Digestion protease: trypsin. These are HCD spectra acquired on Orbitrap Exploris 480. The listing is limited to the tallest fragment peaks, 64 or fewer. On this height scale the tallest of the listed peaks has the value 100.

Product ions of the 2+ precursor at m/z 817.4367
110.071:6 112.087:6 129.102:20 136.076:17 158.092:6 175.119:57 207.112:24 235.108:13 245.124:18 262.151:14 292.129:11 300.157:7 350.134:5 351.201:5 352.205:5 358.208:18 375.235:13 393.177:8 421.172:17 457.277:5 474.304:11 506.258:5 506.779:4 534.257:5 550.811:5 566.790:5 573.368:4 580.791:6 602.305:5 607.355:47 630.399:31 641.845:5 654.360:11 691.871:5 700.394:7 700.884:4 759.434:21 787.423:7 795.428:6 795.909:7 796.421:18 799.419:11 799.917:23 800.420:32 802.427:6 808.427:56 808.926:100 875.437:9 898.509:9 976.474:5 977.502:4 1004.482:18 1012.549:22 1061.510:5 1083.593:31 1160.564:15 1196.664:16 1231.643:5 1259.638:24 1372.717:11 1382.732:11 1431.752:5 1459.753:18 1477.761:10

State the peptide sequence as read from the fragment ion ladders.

Precursor record: m/z 817.4367 | charge 2+ | neutral mass 1632.859 Da.

y ions read from the C-terminal end; the starting point is water plus a proton (19.018):
y1 175.119: +156.101 = R
y2 262.151: +87.032 = S
y3 375.235: +113.084 = L/I
y4 474.304: +99.069 = V
y5 573.368: +99.064 = V
y6 630.399: +57.031 = G
y7 759.434: +129.035 = E
Intact peptide (MH+) less the final y ion: 874.43 = residues not identified by this step

b series, reading in from the N-terminus, initial value a proton (1.007):
b2 235.108: +234.101 = a mass that would fit A + Y, or F + S, or H + P
b3 292.129: +57.021 = G
b4 421.172: +129.043 = E
b5 534.257: +113.085 = L/I
b ion 875.437: +341.180 = residues not identified by this step
b ion 1004.482: +129.045 = E
b ion 1061.510: +57.028 = G
b ion 1160.564: +99.054 = V
b ion 1259.638: +99.074 = V
b ion 1372.717: +113.079 = L/I
b ion 1459.753: +87.036 = S
Delta mass, final b ion to full peptide (MH+ minus water): 156.10 = R

Sequence with mass gaps: [234.101]GEL[341.180]EGVVLSR. Mass does not tell L from I, so L stands for either.

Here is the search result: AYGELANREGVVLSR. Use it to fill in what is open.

AY weighs 234.100, for the gap of 234.101.
ANR weighs 341.181, for the gap of 341.180.
The peptide's calculated mass is 1632.858 Da.

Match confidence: firm, 99%
Peak annotations:
| m/z | ion |
|---|---|
| 112.087 | imm. R-NH3 |
| 136.076 | imm. Y |
| 158.092 | y1-NH3 |
| 175.119 | y1 |
| 207.112 | a2 |
| 235.108 | b2 |
| 245.124 | y2-NH3 |
| 262.151 | y2 |
| 292.129 | b3 |
| 300.157 | internal-GEL |
| 350.134 | internal-YGE |
| 358.208 | y3-NH3 |
| 375.235 | y3 |
| 393.177 | a4 |
| 421.172 | b4 |
| 457.277 | y4-NH3 |
| 474.304 | y4 |
| 506.258 | a5 |
| 506.779 | y9-NH3++ |
| 534.257 | b5 |
| 550.811 | y10++ |
| 573.368 | y5 |
| 580.791 | b11++ |
| 607.355 | y11++ |
| 630.399 | y6 |
| 691.871 | y13-NH3++ |
| 700.394 | y13++ |
| 759.434 | y7 |
| 808.427 | precursor-H2O++ |
| 808.926 | precursor-NH3++ |
| 875.437 | b8 |
| 898.509 | y8-NH3 |
| 1004.482 | b9 |
| 1012.549 | y9-NH3 |
| 1061.510 | b10 |
| 1083.593 | y10-NH3 |
| 1160.564 | b11 |
| 1196.664 | y11-NH3 |
| 1231.643 | a12 |
| 1259.638 | b12 |
| 1372.717 | b13 |
| 1382.732 | y13-NH3 |
| 1431.752 | a14 |
| 1459.753 | b14 |